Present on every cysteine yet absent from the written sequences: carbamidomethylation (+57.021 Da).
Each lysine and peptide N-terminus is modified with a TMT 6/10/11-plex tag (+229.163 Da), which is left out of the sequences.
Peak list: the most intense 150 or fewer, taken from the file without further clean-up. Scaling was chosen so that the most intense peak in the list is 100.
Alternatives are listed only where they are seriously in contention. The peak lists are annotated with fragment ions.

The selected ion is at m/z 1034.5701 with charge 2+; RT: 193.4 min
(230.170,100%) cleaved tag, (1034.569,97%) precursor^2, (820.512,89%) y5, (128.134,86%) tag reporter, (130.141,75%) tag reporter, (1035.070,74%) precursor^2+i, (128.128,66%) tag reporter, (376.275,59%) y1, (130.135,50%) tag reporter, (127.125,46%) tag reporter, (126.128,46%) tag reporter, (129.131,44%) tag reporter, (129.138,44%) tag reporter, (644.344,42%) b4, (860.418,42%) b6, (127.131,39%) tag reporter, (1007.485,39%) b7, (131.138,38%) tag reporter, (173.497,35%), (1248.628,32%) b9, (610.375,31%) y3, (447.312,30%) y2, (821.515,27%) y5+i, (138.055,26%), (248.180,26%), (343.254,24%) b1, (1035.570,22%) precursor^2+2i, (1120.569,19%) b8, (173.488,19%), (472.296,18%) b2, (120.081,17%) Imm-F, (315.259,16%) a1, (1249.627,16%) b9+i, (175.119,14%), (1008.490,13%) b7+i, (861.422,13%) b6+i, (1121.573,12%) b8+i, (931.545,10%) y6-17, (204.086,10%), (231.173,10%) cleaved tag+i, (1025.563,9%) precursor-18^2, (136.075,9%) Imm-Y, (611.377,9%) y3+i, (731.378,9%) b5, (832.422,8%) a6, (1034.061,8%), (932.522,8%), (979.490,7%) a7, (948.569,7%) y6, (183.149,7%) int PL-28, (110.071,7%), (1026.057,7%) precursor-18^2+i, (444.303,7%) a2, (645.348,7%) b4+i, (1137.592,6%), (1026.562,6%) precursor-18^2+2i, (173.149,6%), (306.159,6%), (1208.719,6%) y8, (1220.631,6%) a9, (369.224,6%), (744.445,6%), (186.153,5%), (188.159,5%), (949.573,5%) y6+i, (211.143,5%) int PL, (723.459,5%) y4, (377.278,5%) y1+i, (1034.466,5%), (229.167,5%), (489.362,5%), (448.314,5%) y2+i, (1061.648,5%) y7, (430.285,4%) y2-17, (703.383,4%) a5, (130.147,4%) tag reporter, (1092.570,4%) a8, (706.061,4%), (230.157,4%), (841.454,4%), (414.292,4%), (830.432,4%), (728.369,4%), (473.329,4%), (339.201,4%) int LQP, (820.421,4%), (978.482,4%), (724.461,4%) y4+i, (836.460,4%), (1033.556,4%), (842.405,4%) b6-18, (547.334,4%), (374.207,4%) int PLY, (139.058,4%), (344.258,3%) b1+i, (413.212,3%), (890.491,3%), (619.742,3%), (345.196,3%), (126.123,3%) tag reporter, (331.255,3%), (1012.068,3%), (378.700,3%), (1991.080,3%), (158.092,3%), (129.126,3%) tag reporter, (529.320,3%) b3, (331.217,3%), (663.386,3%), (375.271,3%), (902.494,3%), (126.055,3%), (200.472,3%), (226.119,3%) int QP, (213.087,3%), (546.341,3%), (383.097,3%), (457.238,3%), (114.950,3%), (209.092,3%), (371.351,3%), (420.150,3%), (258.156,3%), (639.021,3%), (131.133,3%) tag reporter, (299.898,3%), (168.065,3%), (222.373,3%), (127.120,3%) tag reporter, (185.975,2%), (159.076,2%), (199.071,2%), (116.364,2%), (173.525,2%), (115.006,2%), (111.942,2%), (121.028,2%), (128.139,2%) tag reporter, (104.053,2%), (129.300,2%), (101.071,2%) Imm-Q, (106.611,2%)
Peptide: LEGDSEFLQPLYAK (secure)
Formula: C90[13C]8H152N18[15N]2O28
Theoretical neutral mass: 2067.1294 Da
Mass error: -1.8 ppm
Bonds covered: 13 of 13
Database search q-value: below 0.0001
Observed mass: 2067.126 Da

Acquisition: The sample was sourced from Sus scrofa domesticus. Experimental condition: strain: Large White; material: myocardial tissue. The digestion used trypsin. Peptides were fragmented with HCD and the spectra were recorded on Orbitrap Fusion.